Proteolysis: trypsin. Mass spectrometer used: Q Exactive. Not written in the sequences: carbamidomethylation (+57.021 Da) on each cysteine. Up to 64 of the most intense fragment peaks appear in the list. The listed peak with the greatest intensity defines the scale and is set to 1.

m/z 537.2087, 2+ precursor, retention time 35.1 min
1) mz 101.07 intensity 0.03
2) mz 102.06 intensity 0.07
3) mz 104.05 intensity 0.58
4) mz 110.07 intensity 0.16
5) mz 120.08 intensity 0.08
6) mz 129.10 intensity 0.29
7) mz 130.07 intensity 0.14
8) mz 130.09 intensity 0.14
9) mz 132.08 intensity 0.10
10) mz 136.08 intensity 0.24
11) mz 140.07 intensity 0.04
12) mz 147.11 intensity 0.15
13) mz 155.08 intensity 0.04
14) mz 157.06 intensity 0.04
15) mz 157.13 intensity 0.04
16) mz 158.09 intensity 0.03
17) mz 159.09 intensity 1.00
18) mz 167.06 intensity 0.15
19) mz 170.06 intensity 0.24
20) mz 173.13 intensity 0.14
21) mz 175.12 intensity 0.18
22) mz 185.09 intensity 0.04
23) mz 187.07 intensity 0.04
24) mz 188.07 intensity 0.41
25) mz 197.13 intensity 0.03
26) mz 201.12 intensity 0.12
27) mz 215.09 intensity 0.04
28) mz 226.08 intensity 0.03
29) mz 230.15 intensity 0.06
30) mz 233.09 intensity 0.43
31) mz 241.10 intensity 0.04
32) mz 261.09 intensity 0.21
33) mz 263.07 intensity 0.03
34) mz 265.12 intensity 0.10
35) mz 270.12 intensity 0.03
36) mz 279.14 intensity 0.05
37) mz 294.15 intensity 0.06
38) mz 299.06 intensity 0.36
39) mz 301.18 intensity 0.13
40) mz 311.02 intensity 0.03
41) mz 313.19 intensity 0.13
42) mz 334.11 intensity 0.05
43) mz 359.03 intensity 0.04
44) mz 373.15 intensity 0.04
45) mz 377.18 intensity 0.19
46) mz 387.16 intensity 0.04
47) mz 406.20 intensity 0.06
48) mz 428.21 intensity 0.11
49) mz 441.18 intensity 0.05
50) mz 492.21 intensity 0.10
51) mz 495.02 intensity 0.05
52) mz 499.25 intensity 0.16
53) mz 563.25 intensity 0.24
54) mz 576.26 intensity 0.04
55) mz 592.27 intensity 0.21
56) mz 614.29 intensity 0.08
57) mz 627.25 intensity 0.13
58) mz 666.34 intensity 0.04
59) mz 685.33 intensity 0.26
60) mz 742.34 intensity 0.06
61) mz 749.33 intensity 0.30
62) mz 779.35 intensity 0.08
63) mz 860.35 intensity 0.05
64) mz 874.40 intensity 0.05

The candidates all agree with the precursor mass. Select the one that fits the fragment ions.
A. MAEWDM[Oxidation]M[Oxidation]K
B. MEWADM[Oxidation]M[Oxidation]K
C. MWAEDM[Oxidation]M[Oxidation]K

Selected: B, MEWADM[Oxidation]M[Oxidation]K. b and y ions matched in the spectrum: 3 for A, 5 for B and 3 for C.

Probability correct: 99%
Annotation: 102.06 [immonium E], 104.05 [immonium M], 129.10 [y1-H2O], 130.09 [y1-NH3], 147.11 [y1], 159.09 [immonium W], 230.15 [y2-CH4SO], 233.09 [a2], 261.09 [b2], 294.15 [y2], 334.11 [ADM[Oxidation] internal], 373.15 [WAD internal], 377.18 [y3-CH4SO], 441.18 [y3], 492.21 [y4-CH4SO], 563.25 [y5-CH4SO], 627.25 [y5], 749.33 [y6-CH4SO]